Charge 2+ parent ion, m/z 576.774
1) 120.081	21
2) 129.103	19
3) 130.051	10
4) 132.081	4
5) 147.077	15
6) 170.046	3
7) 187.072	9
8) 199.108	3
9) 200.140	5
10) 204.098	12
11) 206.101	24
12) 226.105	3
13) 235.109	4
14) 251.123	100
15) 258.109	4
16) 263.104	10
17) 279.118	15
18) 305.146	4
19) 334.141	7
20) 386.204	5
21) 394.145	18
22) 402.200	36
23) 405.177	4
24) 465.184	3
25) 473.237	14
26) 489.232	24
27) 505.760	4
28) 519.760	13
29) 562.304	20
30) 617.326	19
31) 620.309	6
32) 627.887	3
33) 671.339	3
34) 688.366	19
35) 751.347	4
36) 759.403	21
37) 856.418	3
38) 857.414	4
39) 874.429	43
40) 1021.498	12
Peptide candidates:
* MFDAAKSPTGQ, probability 0.99
Modified residues: none
Share of listed intensity explained: 79%
Bonds covered: 10 of 10
Neutral mass: 1151.533 Da
Order taken from the database: none
Assignments:
120.081 F immonium
130.051 y1-NH3
147.077 y1
187.072 y2-NH3
199.108 int. PT
200.140 int. AK
204.098 y2
235.109 int. FD-CO
251.123 a2
258.109 int. DAA
263.104 int. FD
279.118 b2
305.146 y3
334.141 int. FDA
386.204 int. DAAK
394.145 b3
402.200 y4
405.177 int. FDAA
465.184 b4
489.232 y5
617.326 y6
671.339 y7-NH3
688.366 y7
751.347 b7
759.403 y8
856.418 y9-H2O
874.429 y9
1021.498 y10

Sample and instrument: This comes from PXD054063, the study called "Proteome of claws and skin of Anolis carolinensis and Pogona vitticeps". Species listed for the study: Anolis carolinensis and Pogona vitticeps. Sample details: material: back skin. Proteolytic enzyme: trypsin. The instrument was Orbitrap Exploris 480, and the fragmentation method was HCD.